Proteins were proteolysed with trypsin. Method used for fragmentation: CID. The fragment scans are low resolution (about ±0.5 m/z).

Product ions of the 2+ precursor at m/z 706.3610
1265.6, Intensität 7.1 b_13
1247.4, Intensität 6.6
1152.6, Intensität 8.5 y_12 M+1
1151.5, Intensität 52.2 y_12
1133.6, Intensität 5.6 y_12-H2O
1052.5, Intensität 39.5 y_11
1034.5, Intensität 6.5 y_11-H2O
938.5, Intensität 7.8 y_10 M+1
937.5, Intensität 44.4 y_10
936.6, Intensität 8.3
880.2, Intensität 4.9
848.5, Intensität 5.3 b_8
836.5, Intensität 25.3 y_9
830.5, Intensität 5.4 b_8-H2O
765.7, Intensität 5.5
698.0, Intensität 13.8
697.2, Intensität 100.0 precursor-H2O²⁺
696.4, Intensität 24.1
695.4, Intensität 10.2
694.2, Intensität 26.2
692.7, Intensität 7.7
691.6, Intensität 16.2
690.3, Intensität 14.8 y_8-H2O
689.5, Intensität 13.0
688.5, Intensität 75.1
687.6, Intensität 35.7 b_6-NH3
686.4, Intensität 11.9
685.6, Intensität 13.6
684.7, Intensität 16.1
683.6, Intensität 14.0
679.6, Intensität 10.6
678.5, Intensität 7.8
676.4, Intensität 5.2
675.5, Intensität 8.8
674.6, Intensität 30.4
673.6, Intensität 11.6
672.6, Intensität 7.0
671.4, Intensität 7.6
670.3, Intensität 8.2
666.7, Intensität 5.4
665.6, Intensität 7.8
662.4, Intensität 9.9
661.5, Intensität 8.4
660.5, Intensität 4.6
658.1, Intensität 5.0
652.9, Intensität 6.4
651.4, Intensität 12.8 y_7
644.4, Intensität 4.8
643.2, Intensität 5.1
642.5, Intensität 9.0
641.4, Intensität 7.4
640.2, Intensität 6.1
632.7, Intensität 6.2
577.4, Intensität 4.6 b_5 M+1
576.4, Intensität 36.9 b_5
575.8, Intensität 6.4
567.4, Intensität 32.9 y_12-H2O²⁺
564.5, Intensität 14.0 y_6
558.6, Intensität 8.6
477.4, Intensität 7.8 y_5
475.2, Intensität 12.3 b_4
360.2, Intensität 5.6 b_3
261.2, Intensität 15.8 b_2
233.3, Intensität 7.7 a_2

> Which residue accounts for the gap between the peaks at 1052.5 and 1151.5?
The spacing comes out at 99.0. That corresponds to valine (V), residue mass 99.1.

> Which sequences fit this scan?
FIVDTQGSSSGSVK (prob. 99%)

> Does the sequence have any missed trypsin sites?
No site was missed.

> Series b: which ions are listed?
b2, b3, b4, b5, b8 and b13.

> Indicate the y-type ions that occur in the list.
y5, y6, y7, y9, y10, y11 and y12.